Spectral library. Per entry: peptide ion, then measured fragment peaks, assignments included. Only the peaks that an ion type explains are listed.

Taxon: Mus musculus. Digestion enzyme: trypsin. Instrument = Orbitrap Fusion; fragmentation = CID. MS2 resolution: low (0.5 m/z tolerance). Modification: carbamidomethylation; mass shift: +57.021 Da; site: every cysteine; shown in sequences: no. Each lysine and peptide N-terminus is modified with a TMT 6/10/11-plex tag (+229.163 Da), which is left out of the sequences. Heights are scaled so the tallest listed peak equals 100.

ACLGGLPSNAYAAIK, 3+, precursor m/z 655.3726
376.34 73 y1+
489.50 40 y2+
560.51 39 y3+
582.48 19 y9++
585.89 86 b10++
631.52 29 y4+
667.43 27 b11++ or y11++
688.61 5 b5+
702.95 75 b12++
729.42 9 b13-H2O++
738.49 100 b13++
795.01 98 b14++
801.57 59 b6+
802.50 8 b6+ isotope
865.63 4 y6+
1099.81 3 b9+
1170.82 10 b10+
Conf.: 99%

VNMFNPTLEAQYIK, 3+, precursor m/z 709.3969
329.19 3 b1+
376.33 23 y1+
489.46 36 y2+
490.31 2 y2+ isotope
565.02 17 b8-H2O++
573.93 5 b8++
629.56 4 b9-H2O++
637.47 4 y9-H2O++
638.48 27 b9++
652.53 23 y3+
673.87 24 b10++
721.58 4 b4+
737.77 8 b11++
780.64 12 y4+
819.46 100 b12++
834.60 3 y5-NH3+
835.55 12 b5+
851.55 5 y5+
876.06 28 b13++
980.62 3 y6+
1033.60 3 b7+
1146.69 8 b8+
1275.84 3 b9+
1346.83 3 b10+
Conf.: 99%

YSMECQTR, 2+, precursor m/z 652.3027
365.28 13 a1+
393.37 27 b1+
404.35 5 y3+
480.34 13 b2+
564.38 64 y4+
565.45 12 y4+ isotope
583.44 5 a3+
611.51 29 b3+
643.57 59 precursor-H2O++
693.30 14 y5+
712.43 17 a4+
740.43 100 b4+
741.26 6 b4+ isotope
824.51 15 y6+
872.54 7 a5+
893.51 7 y7-H2O+
900.43 35 b5+
911.48 87 y7+
1000.56 5 a6+
1028.52 38 b6+
1111.65 5 b7-H2O+
1129.59 28 b7+
Conf.: 99%